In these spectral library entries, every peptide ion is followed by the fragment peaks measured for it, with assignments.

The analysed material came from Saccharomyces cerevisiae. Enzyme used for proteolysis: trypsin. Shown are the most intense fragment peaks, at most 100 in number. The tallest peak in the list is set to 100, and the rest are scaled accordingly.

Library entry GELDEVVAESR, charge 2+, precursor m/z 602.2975
```text
561.30	100 <y5>
904.44	93 <y8>
789.42	67 <y7>
660.37	66 <y6>
110.07	65
187.07	63 <b2>
120.08	62
129.10	59
574.32	53
462.23	49 <y4>
593.82	37
262.15	35 <y2>
159.08	33 <a2>
201.12	33
594.31	33
175.12	32 <y1>
1017.52	32 <y9>
558.33	31
147.11	26
229.12	25
400.24	24
136.08	20
358.16	19 <internal ELD>
399.24	19
130.09	19
391.20	18 <y3>
141.07	18
585.30	17
102.06	17 <E immonium>
686.42	16
159.11	16
1018.53	16
607.85	15
672.37	15
221.13	14
185.17	14
300.16	12 <b3>
217.08	12
101.07	12
202.08	11
780.39	11
435.24	11
580.27	11
579.77	11
514.27	10
159.09	10
215.14	10
183.15	10
575.30	10
390.70	10
593.30	10 <precursor-18^2>
779.38	9
245.08	9
457.23	9 <internal LDEV>
177.09	8
584.30	8
157.06	8
443.21	8
570.77	8
718.40	8
235.12	8
771.40	8 <y7-18>
663.36	8
344.15	8
171.08	8
583.79	8
886.44	8 <y8-18>
374.22	8
887.43	8
580.63	7
592.79	7
670.31	7
566.29	7
243.14	7
545.28	7
651.33	7
112.09	7 <R-17 immonium>
563.34	7
253.13	7
502.24	7
146.06	7
234.15	7
387.19	6 <internal VAES>
710.35	6
726.87	6
213.16	6
726.37	6
717.38	6
496.25	6
197.13	6
189.09	6
377.20	6
848.43	6
340.16	6
211.14	6
239.11	6
503.26	6
130.05	6
173.13	6
254.15	6
```
Conf.: 99%